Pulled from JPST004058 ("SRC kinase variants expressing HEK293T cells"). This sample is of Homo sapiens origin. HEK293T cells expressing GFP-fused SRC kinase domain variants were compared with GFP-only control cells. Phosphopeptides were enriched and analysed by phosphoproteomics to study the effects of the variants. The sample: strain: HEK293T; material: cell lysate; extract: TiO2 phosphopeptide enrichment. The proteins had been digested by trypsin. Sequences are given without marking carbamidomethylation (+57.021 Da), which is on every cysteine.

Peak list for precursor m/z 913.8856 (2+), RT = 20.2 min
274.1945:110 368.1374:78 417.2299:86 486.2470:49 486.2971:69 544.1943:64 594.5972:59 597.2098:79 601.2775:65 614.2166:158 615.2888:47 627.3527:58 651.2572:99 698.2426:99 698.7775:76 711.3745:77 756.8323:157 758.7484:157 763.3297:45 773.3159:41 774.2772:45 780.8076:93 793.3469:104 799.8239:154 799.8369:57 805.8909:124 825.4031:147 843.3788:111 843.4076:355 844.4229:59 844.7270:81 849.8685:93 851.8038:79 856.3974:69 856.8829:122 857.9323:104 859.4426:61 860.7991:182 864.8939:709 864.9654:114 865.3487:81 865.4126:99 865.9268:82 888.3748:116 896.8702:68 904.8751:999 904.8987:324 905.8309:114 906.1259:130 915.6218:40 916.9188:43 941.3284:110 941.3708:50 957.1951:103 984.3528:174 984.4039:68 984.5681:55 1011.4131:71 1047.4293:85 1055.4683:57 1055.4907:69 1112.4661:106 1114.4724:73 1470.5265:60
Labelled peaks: y(8) = 984.35 | y(12) = 1470.53 | y(13)++ = 799.82 | b(4) = 486.25 | b(5) = 615.29 | b(7) = 843.41 | b(9) = 1055.49 | y(10)-H3PO4 = 1114.47 | b(7)-H2O = 825.40 | precursor-H3PO4++ = 864.89 | precursor-H2O++ = 904.88
Best match: EVKEEIDPDEEES(ph)AK
Chance of being right: 0.90
Alternative assignments: nothing close
Mods: phosphorylation on S13
Calculated monoisotopic mass: 1825.7507 Da
Precursor mass error: +3.3 ppm
Explained intensity: 37%
Backbone bonds with an ion: 6 of 14
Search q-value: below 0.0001
Protein: Ribosome biogenesis protein BMS1 homolog (BMS1, Q14692)
Residues: 808-822
Taxon: Homo sapiens
Measured neutral mass: 1825.757 Da
Stretches of unproven order: E1-V2, I6-D7, P8-D9, E10-K15